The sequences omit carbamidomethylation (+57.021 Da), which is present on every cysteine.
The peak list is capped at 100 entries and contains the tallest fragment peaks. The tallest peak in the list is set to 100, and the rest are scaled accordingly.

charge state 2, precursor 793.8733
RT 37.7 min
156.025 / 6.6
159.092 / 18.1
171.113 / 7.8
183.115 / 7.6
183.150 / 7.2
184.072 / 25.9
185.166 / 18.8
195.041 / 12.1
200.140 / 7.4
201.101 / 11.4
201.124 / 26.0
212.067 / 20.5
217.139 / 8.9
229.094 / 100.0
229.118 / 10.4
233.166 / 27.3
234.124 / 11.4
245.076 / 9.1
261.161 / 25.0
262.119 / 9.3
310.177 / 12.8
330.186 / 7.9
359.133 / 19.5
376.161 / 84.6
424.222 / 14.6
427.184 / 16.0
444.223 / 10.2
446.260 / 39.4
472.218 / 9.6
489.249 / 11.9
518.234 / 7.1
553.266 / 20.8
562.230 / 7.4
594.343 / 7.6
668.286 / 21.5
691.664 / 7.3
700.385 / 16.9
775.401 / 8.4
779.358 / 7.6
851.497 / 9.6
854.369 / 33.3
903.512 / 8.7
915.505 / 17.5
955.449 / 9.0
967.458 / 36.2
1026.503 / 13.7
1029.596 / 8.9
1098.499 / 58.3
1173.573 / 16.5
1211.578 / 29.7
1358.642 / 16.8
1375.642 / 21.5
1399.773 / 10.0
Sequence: NNFIMLWDENYK
Confidence: 99%
Modifications: none
Precursor error: +5.4 ppm
Matched intensity: 61%
Cleavages seen: 9 of 11
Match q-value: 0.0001
Peaks accounted for: b2 at 229.094; b3 at 376.161; y8 at 1098.499; y7 at 967.458; y6 at 854.369; y9 at 1211.578; int FI-CO at 233.166; int FI at 261.161; y5 at 668.286; y4 at 553.266; b2-NH3 at 212.067; b3-NH3 at 359.133; W immonium at 159.092; y10 at 1358.642; y3 at 424.222; y2 at 310.177; b4 at 489.249; a2 at 201.101; int NF-CO at 234.124; b4-NH3 at 472.218; int NF at 262.119; int DE at 245.076

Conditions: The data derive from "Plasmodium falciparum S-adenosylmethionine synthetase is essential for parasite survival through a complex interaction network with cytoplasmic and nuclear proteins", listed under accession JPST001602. Cleavage enzyme: trypsin. The fragmentation method was HCD.